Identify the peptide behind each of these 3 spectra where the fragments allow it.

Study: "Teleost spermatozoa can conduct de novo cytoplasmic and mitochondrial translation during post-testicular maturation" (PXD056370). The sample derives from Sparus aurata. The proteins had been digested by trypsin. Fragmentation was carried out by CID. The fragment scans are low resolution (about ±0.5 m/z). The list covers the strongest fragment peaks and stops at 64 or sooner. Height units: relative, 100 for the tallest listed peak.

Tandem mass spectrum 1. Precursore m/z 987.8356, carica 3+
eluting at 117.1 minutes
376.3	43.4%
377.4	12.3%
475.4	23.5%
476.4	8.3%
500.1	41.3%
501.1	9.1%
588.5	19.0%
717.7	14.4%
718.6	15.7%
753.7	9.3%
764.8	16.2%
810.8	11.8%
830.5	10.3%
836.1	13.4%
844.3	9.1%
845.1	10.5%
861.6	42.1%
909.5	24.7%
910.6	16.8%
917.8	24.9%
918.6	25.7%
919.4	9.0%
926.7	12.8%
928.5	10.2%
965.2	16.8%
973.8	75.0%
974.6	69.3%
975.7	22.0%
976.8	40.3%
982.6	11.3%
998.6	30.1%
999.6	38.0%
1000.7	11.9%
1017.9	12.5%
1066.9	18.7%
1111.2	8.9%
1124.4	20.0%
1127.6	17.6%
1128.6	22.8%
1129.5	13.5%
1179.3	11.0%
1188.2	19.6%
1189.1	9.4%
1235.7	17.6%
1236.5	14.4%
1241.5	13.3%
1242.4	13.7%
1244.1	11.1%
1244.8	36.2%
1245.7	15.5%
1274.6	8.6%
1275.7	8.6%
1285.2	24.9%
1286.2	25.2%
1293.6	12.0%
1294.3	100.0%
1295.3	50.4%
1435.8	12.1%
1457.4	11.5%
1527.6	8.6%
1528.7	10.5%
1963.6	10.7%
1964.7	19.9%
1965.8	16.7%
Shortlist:
1. AYHEQLSVAEITNAC[Carbamidomethyl]FEPANQLVK[TMT6plex] - confident
Neutral mass: 2960.485 Da
What each peak is: 376.3 = y1 +K[TMT6plex], 475.4 = y2 +V, 588.5 = y3 +L, 830.5 = y5 +NQ, 998.6 = y7 +PA, 500.1 = y7++, 1127.6 = y8 +E, 753.7 = y11++ +AC[Carbamidomethyl]F, 810.8 = y12++ +N, 1017.9 = y16++, 928.5 = b8, 999.6 = b9 +A, 1128.6 = b10 +E, 764.8 = b14++, 844.3 = b15++ +C[Carbamidomethyl], 1244.1 = b22++, 1293.6 = b23++ +V, 917.8 = y14++ or b16++, 973.8 = b17-H2O++ or y15-NH3++, 1066.9 = b19++ or y17++, 377.4 = y1 isotope, 476.4 = y2 isotope, 1000.7 = b9 isotope, 1129.5 = b10 isotope

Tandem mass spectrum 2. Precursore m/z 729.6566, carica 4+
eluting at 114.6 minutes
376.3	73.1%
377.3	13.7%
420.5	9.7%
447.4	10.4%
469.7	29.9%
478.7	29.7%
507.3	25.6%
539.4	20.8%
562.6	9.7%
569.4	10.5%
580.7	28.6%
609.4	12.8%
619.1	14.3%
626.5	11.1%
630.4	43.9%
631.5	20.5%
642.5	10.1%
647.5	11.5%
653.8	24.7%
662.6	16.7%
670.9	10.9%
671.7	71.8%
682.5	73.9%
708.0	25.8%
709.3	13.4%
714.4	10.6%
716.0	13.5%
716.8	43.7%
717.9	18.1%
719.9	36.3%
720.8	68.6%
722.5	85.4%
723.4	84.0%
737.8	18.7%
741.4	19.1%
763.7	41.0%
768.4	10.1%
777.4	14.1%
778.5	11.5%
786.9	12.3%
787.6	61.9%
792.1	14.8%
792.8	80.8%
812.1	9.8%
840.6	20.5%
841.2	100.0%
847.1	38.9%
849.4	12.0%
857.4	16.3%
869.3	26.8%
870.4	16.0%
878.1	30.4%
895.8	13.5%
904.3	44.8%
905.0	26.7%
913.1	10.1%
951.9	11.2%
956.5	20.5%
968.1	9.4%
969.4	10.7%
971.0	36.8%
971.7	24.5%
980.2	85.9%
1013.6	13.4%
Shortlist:
1. [TMT6plex]-LTVVNTVGFGDQINK[TMT6plex]EDSYK[TMT6plex] picked at isotope +1 - confident
Neutral mass: 2914.597 Da (M+1 peak)
What each peak is: 376.3 = y1 +K[TMT6plex], 539.4 = y2 +Y, 626.5 = y3 +S, 741.4 = y4 +D, 849.4 = y10++, 878.1 = y11++ +G, 980.2 = y13++ +GF, 720.8 = y15+++ +TV, 642.5 = b4, 857.4 = b6 +NT, 956.5 = b7 +V, 1013.6 = b8 +G, 787.6 = b13++, 609.4 = b10++ or y3-NH3, 840.6 = b6-NH3 or y10-H2O++, 377.3 = y1 isotope

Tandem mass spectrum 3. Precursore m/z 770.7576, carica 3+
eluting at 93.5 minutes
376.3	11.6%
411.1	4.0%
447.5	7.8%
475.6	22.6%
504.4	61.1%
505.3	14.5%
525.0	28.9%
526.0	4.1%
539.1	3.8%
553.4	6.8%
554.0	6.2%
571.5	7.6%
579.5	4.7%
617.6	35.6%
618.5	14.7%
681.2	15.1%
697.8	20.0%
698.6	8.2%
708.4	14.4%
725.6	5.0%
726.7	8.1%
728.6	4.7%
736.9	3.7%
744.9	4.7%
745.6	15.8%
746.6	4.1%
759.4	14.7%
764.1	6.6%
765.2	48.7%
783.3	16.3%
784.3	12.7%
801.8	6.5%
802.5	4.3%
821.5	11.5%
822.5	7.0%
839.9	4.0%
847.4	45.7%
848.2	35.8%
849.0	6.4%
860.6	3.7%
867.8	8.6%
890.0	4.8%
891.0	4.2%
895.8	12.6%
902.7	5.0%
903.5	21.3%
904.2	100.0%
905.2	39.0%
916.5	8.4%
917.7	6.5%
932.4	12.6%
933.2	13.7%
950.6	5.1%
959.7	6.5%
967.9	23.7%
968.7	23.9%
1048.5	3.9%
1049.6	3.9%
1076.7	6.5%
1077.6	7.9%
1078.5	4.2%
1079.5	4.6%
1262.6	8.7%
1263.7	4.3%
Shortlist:
1. [TMT6plex]-EIVHIQVGQC[Carbamidomethyl]GN[Deamidated]QIGAK[TMT6plex] - tentative
2. [TMT6plex]-EIVHIQVGQ[Deamidated]C[Carbamidomethyl]GNQIGAK[TMT6plex] - doubtful
3. [TMT6plex]-EIVHIQVGQC[Carbamidomethyl]GNQ[Deamidated]IGAK[TMT6plex] - doubtful
4. [TMT6plex]-EIVHIQ[Deamidated]VGQC[Carbamidomethyl]GNQIGAK[TMT6plex] - doubtful
Too few site-determining ions to place the modification firmly.
Neutral mass: 2309.251 Da
What each peak is under the best match: 376.3 = y1 +K[TMT6plex], 447.5 = y2 +A, 504.4 = y3 +G, 860.6 = y6 +N[Deamidated]QI, 1077.6 = y8 +C[Carbamidomethyl]G, 1262.6 = y10 +GQ, 681.2 = y11++ +V, 571.5 = b3 +[TMT6plex]-EIV, 708.4 = b4 +H, 821.5 = b5 +I, 475.6 = b6++ +Q, 525.0 = b7++ +V, 697.8 = b10++ +GQC[Carbamidomethyl], 783.3 = b12++ +GN[Deamidated], 847.4 = b13++ +Q, 904.2 = b14++ +I, 932.4 = b15++ +G, 728.6 = y5-NH3, 617.6 = b9++ or y4, 745.6 = y5 or y12++, 765.2 = precursor-H2O+++, 505.3 = y3 isotope, 822.5 = b5 isotope, 1078.5 = y8 isotope, 1263.7 = y10 isotope